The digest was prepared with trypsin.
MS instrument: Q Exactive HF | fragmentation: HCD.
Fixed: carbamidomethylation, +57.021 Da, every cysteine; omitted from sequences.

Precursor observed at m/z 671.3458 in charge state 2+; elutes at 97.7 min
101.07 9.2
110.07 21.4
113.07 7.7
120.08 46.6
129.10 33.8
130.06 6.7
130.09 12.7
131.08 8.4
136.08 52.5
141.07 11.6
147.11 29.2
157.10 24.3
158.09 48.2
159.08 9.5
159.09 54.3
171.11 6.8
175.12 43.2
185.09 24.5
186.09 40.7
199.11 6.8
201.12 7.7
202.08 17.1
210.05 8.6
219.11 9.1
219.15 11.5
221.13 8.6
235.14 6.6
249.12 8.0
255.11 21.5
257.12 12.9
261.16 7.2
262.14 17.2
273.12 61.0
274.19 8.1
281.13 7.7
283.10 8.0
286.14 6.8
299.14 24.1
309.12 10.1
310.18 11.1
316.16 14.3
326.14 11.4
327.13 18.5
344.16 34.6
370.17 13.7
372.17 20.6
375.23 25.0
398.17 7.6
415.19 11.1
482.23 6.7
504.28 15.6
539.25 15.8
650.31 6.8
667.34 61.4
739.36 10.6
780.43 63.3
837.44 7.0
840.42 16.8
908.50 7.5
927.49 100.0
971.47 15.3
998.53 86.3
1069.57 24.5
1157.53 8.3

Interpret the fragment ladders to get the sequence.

The 2+ precursor ion, m/z 671.3458, has neutral mass 1340.677 Da.

y series, read from the C-terminus, beginning at water plus a proton (19.018):
y1 175.12: +156.10 = R
y2 274.19: +99.07 = V
y3 375.23: +101.04 = T
y4 504.28: +129.05 = E
y5 667.34: +163.06 = Y
y6 780.43: +113.09 = L/I
y7 927.49: +147.06 = F
y8 998.53: +71.04 = A
y9 1069.57: +71.04 = A
Intact peptide (MH+) less the final y ion: 272.11 = residues not identified by this step

Start at 1.007 (a proton) and follow the b series from the N-terminus:
b2 159.08: +158.07 = possibly A + S, or G + T
b3 273.12: +114.04 = N
b4 344.16: +71.04 = A
b5 415.19: +71.03 = A

These steps get as far as [158.07]NAAFLYETVR, leaving the gaps open. Mass does not tell L from I, so L stands for either.

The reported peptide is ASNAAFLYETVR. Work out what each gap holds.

- AS: calculated 158.069, observed 158.07
The whole peptide comes to 1340.672 Da, against 1340.677 measured.

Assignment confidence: almost certain
Assignments:
- 175.12: y1 +R
- 274.19: y2 +V
- 375.23: y3 +T
- 504.28: y4 +E
- 667.34: y5 +Y
- 780.43: y6 +L
- 927.49: y7 +F
- 998.53: y8 +A
- 1069.57: y9 +A
- 159.08: b2 +AS
- 273.12: b3 +N
- 344.16: b4 +A
- 415.19: b5 +A
- 158.09: y1-NH3
- 650.31: y5-NH3
- 141.07: b2-H2O
- 255.11: b3-H2O
- 326.14: b4-H2O
- 327.13: b4-NH3
- 398.17: b5-NH3
- 131.08: a2
- 316.16: a4
- 186.09: internal NA
- 201.12: internal TV
- 202.08: internal SN
- 219.11: internal AF
- 257.12: internal NAA
- 261.16: internal FL
- 120.08: F immonium
- 136.08: Y immonium